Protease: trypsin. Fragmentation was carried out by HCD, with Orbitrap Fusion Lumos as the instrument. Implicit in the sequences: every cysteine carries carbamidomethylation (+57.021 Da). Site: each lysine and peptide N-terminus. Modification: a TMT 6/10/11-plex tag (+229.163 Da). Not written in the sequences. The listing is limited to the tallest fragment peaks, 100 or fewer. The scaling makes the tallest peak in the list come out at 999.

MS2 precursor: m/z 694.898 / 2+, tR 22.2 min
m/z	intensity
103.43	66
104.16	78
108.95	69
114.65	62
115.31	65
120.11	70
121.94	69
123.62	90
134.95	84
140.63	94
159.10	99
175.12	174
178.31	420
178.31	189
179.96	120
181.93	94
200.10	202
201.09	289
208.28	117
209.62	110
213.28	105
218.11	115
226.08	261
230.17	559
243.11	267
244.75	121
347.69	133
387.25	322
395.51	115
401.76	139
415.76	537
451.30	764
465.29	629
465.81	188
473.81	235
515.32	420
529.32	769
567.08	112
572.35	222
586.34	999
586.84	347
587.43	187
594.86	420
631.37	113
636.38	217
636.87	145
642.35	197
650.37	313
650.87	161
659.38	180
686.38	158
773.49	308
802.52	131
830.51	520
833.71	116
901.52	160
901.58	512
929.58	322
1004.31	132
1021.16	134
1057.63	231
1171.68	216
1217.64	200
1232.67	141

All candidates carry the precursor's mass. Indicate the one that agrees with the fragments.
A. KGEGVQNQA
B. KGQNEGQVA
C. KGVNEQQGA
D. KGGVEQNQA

A. Per candidate, the matched b and y ions number 12 for A, 2 for B, 2 for C and 9 for D.

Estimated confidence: 99%
Peaks accounted for:
586.34 b7 2+
529.32 b6 2+
465.29 b5 2+
230.17 whole tag
415.76 b4 2+
830.51 b4
929.58 b5
650.37 b8 2+
773.49 b3
201.09 y2-NH3
1057.63 b6
1171.68 b7
200.10 y2-H2O
587.43 b1
686.38 p-NH3 2+
802.52 a4
218.11 y2